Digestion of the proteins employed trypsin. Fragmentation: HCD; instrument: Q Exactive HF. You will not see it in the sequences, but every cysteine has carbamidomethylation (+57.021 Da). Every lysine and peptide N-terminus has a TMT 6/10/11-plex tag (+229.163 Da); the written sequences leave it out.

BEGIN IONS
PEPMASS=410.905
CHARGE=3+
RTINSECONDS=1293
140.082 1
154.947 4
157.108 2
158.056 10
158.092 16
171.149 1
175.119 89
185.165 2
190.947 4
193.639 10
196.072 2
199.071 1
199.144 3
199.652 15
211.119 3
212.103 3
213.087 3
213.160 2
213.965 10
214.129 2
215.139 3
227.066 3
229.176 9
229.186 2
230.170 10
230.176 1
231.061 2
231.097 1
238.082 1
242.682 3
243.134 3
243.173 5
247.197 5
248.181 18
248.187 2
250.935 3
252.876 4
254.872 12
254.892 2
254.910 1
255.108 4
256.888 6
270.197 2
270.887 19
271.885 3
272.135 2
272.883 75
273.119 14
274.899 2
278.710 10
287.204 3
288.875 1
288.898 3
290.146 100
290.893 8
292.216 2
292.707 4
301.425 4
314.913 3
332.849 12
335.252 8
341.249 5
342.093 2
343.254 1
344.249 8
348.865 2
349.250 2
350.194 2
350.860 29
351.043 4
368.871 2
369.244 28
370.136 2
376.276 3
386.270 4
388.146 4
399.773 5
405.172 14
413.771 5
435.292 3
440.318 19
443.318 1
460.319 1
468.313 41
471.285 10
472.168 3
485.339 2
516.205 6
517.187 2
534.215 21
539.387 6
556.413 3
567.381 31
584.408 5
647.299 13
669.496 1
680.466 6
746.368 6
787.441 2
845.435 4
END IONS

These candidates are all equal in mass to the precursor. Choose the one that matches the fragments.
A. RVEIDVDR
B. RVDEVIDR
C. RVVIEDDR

Final answer: C, RVVIEDDR.

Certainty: 0.99
Fragment annotation: 157.108: y1-H2O | 158.092: y1-NH3 | 171.149: internal VV-CO | 175.119: y1 | 185.165: internal VI-CO | 193.639: b1++ | 199.144: internal VV | 213.160: internal VI | 215.139: internal IE-CO | 230.170: intact tag | 231.061: internal DD | 243.134: internal IE | 243.173: b2++ | 272.135: y2-H2O | 273.119: y2-NH3 | 290.146: y2 | 292.707: b3++ | 349.250: b4++ | 386.270: b1 | 388.146: y3-NH3 | 405.172: y3 | 413.771: b5++ | 468.313: b2-NH3 | 471.285: b6++ | 485.339: b2 | 516.205: y4-H2O | 517.187: y4-NH3 | 534.215: y4 | 556.413: a3 | 567.381: b3-NH3 | 584.408: b3 | 647.299: y5 | 680.466: b4-NH3 | 746.368: y6 | 845.435: y7